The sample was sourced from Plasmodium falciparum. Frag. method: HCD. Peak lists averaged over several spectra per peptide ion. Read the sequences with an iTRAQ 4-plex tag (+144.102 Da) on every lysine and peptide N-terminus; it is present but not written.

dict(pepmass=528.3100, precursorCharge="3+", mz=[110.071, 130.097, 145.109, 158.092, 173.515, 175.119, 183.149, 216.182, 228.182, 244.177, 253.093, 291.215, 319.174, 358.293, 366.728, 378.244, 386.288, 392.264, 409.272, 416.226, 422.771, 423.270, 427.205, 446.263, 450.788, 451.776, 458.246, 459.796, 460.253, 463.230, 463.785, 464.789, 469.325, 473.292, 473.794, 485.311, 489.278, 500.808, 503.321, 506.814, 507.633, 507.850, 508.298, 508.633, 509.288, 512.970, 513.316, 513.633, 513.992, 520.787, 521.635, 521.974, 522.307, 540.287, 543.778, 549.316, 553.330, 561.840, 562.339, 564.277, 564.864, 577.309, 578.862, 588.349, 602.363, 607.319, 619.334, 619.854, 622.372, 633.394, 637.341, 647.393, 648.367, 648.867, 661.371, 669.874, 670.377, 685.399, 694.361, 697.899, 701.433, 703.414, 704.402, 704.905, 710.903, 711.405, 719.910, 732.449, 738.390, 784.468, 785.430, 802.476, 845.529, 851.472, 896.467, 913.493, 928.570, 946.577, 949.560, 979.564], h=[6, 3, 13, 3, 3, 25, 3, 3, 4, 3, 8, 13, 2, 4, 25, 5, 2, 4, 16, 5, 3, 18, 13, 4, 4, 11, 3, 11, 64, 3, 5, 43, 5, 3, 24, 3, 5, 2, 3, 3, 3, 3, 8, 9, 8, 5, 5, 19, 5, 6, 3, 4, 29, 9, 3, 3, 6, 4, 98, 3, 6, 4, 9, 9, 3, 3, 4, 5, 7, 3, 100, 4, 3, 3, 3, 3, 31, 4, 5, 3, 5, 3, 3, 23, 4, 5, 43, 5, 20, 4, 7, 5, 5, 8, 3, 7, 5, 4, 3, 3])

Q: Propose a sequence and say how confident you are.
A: VTDKLTPIHDR - 99%

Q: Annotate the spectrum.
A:
ion	m/z
imm(H)	110.071
tag ion	145.109
y1-NH3	158.092
y1	175.119
a1	216.182
b1	244.177
internal HD	253.093
y5++	319.174
internal KL-CO	358.293
b4++	366.728
internal KL	386.288
b5++	423.270
y3	427.205
b3	460.253
internal PIHD	463.230
b6-H2O++	464.789
b6++	473.794
internal TDK	489.278
b7-H2O++	513.316
y4	540.287
y8-H2O++	553.330
y8++	562.339
b8++	578.862
internal TDKL	602.363
y5-H2O	619.334
y9++	619.854
y5	637.341
b9++	647.393
y10-H2O++	661.371
y10++	670.377
b10++	704.905
b4	732.449
y6	738.390
b5	845.529
y7	851.472
b6-H2O	928.570
b6	946.577